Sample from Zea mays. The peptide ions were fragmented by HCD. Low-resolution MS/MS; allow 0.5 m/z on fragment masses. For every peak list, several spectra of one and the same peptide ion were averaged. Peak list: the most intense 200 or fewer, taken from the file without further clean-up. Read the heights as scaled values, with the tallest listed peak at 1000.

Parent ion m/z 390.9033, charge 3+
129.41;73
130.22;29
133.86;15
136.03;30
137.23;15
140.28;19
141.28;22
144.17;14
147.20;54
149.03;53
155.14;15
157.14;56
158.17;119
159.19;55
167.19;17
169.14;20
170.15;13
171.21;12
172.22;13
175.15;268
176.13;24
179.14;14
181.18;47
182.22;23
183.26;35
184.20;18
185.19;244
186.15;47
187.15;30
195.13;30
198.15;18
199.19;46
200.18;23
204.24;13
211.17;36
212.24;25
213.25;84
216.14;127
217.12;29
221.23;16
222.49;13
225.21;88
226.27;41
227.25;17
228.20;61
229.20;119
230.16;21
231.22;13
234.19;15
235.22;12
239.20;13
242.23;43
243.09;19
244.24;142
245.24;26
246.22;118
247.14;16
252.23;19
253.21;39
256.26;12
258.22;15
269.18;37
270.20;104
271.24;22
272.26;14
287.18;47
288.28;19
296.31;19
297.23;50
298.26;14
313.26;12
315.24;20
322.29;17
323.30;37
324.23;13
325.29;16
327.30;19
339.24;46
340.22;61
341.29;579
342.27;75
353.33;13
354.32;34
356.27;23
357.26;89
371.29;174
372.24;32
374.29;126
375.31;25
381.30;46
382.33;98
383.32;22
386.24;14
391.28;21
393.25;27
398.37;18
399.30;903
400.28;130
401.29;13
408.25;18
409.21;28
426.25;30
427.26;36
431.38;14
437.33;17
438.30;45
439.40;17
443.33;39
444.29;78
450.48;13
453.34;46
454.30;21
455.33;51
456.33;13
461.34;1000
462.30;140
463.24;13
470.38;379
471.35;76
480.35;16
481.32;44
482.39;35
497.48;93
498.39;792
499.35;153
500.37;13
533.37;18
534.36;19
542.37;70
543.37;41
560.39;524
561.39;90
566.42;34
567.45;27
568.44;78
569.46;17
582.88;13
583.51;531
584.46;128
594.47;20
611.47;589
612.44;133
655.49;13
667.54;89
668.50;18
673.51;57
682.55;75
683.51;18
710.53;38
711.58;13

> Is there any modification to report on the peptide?
None.

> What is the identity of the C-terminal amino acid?
Residue: arginine (R).

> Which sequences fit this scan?
  RLEVLVSQAR (very high, 99%)

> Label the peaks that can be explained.
y1+ at 175.15; y2+ at 246.22; y3+ at 374.29; y4+ at 461.34; y5+ at 560.39; y6+ at 673.51; b2+ at 270.20; b4+ at 498.39; b5+ at 611.47; b6+ at 710.53; y1-NH3+ at 158.17; y2-NH3+ at 229.20; y3-NH3+ at 357.26; b3-H2O+ at 381.30; b3-NH3+ at 382.33; a2+ at 242.23; a3+ at 371.29; a4+ at 470.38; b3+ or b7++ at 399.30; y3+ iso1 at 375.31; b3-NH3+ iso1 at 383.32; y4+ iso1 at 462.30; b4+ iso1 at 499.35; y5+ iso1 at 561.39; b5+ iso1 at 612.44; b6+ iso1 at 711.58

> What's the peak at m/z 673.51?
m/z 673.51 is identified as y6+, representing the last 6 residues (LVSQAR), charge 1+.